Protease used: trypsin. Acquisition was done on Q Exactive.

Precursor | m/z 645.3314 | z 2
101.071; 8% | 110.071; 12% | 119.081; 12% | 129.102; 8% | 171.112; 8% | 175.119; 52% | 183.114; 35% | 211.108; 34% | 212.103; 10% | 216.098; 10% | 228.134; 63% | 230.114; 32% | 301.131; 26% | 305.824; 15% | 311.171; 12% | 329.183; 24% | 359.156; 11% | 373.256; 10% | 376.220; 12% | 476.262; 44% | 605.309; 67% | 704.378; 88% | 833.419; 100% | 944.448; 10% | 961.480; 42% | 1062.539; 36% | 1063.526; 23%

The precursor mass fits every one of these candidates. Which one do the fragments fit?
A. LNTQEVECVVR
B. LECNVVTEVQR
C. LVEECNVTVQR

Chosen: A (LNTQEVECVVR). How many b and y ions match? 9 for A, 1 for B and 1 for C.

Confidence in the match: 99%
Fragment matches: 175.12 y1+ | 373.26 y3+ | 476.26 y4+ | 605.31 y5+ | 704.38 y6+ | 833.42 y7+ | 961.48 y8+ | 228.13 b2+ | 329.18 b3+ | 944.45 y8-NH3+ | 211.11 b2-NH3+ | 311.17 b3-H2O+ | 212.10 int(TQ-H2O) | 216.10 int(NT) | 230.11 int(TQ) | 359.16 int(TQE) | 101.07 imm Q